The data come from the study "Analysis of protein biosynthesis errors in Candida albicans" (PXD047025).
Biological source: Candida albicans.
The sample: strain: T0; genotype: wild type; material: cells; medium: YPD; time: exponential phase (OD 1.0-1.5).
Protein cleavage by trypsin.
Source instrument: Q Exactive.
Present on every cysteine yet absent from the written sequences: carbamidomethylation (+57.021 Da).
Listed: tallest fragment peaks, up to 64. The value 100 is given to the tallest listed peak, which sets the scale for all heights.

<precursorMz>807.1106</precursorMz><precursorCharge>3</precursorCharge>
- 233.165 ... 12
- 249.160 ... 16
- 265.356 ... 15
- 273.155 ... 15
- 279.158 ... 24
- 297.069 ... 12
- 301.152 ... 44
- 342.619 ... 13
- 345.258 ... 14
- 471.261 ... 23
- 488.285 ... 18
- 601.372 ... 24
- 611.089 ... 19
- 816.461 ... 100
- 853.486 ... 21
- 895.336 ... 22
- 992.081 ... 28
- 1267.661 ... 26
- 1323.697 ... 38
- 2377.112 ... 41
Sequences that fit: {"SVNVAIIGSGVVGSSYLSQLNNLK": "90%"}
Modifications: none | Chemical formula: C106H179N29O35 | Calculated mass: 2418.3118 Da | Error: -0.8 ppm | Intensity explained: 50% | Bond coverage: 6 of 23 | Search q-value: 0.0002 | Source protein: Homoserine dehydrogenase (HOM6, Q5AIA2) | Residues: 4-27 | Protein's organism: Candida albicans | Measured neutral mass: 2418.310 Da | Stretches of unproven order: S1-N3, V4-A5, I6-V12, G13-L17, S18-Q19, N21-K24
Fragment ions: 488.285 y4, 601.372 y5, 816.461 y7, 1323.697 y12, 301.152 b3, 471.261 b5, 273.155 a3